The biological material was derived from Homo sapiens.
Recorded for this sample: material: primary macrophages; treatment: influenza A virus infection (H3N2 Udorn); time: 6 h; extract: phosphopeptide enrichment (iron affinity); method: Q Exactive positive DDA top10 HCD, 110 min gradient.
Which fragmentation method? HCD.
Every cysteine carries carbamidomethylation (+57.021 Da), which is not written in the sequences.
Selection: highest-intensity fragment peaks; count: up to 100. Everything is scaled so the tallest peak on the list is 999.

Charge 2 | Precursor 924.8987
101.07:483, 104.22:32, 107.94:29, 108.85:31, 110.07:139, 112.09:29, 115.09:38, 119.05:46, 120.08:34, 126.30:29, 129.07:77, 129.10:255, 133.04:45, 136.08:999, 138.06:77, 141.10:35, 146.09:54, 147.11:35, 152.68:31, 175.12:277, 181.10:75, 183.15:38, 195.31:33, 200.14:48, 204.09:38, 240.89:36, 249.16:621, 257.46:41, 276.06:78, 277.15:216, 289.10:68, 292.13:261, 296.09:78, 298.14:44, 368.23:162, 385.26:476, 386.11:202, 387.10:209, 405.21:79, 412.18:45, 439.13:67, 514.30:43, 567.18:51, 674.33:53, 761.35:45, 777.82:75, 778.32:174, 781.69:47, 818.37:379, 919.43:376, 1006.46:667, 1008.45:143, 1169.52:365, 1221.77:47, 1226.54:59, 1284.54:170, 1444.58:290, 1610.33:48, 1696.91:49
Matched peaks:
- 175.12: y1 +R
- 385.26: y3 +PI
- 514.30: y4 +E
- 674.33: y5 +C
- 761.35: y6 +S
- 818.37: y7 +G
- 919.43: y8 +T
- 1006.46: y9 +S
- 1169.52: y10 +Y
- 1284.54: y11 +D
- 1444.58: y12 +C
- 277.15: b2 +LY
- 405.21: b3 +Q
- 368.23: y3-NH3
- 777.82: y13-H2O++
- 778.32: y13-NH3++
- 249.16: a2
- 276.06: int. CD
- 289.10: int. QC
- 292.13: int. YQ
- 439.13: int. CDY
- 567.18: int. YQCD
- 101.07: imm Q
- 112.09: imm R-NH3
- 133.04: imm C(cam)
- 136.08: imm Y
Peptide: LYQCDYSTGSCEPIR [confident, 99%]
PTMs: only the fixed ones
Calculated mass: 1847.7818 Da
Cleavages seen: 12 of 14
Source protein: Integrin alpha-M (ITGAM, P11215)
Residues: 63-77
Species: Homo sapiens
Order taken from the database: L1-Y2, P13-I14